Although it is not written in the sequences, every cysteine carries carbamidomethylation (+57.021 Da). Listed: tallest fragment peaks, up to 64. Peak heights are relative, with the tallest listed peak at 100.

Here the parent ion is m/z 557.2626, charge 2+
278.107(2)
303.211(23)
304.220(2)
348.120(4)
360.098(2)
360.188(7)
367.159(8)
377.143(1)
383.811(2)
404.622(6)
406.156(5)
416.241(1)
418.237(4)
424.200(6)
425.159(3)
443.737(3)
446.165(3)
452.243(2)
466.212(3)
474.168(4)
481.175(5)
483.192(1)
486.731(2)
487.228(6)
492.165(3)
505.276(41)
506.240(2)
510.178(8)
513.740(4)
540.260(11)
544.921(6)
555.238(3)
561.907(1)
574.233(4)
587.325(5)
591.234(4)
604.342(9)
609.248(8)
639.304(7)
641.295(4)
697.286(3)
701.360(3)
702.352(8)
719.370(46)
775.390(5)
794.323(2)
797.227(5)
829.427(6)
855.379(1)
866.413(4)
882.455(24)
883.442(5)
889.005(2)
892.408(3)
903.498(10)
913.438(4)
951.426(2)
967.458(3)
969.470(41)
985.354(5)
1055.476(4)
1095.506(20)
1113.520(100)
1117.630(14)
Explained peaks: y5 = 505.276, y6 = 604.342, y7 = 719.370, y7++ = 360.188, y9 = 969.470, y10++ = 513.740, b6 = 609.248, y7-H2O = 701.360, y7-NH3 = 702.352, b4-H2O = 377.143, p = 1113.520
Hits:
1. SGSYDVTDAAK, 90%
Chemical formula: C46H72N12O20 | Error: +10.8 ppm | Bonds covered: 5 of 10 | Protein's organism: Flavobacterium johnsoniae | Measured neutral mass: 1112.511 Da

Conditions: The sample under study is from Flavobacterium johnsoniae. Peptides were produced with trypsin as the protease. Spectrometer: timsTOF Pro.